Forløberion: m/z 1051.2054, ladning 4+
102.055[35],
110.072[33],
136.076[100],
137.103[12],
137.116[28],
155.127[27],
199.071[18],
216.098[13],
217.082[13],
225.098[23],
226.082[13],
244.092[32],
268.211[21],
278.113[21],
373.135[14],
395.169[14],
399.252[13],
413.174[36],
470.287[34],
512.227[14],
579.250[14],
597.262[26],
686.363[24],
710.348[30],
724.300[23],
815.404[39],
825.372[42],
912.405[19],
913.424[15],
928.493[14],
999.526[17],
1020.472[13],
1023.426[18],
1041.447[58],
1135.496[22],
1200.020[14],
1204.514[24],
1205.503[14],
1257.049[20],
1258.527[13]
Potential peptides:
- HSTSPSLDSEYNEELNEDDSQSDEKDQDAIETDAM(+15.99)IK | strong, 90%
PTMs: oxidation on M35
Elemental formula: C169H261N45O78S
Theoretical neutral mass: 4200.7561 Da
Precursor mass error: +8.7 ppm
Explained intensity: 70%
Backbone bonds with an ion: 12 of 36
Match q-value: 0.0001
Protein's organism: Homo sapiens
Observed mass: 4200.792 Da
Order not fixed by the main ion series: H1-S2, T3-S4, P5-S6, N12-E13, E14-N16, S20-K37
Fragment annotation:
mz,ion
102.055,imm. E
110.072,imm. H
136.076,imm. Y
199.071,int(SE-H2O)
216.098,int(SQ)
217.082,int(SE)
225.098,b2
226.082,int(NE-H2O)
244.092,int(NE)
278.113,int(YN)
373.135,int(NEE)
395.169,b4-H2O
413.174,b4
512.227,b10-H2O++
579.250,b6-H2O
597.262,b6
710.348,b7
724.300,b13++
825.372,b8
912.405,b9
1020.472,y18++
1023.426,b10-H2O
1041.447,b10
1135.496,y20++
1200.020,y21++
1204.514,b11

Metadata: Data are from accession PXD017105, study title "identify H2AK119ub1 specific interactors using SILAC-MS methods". Sample species: Homo sapiens. SILAC-labelled 293T nuclear extract; pull-down with biotinylated H2A or H2AK119ub1 mononucleosomes on streptavidin beads; light and heavy eluates combined, in-gel digested; nano-LC-MS/MS on Easy nLC 1000 with Q Exactive. The protein sample was treated with trypsin for digestion. Which instrument and fragmentation? Q Exactive and HCD.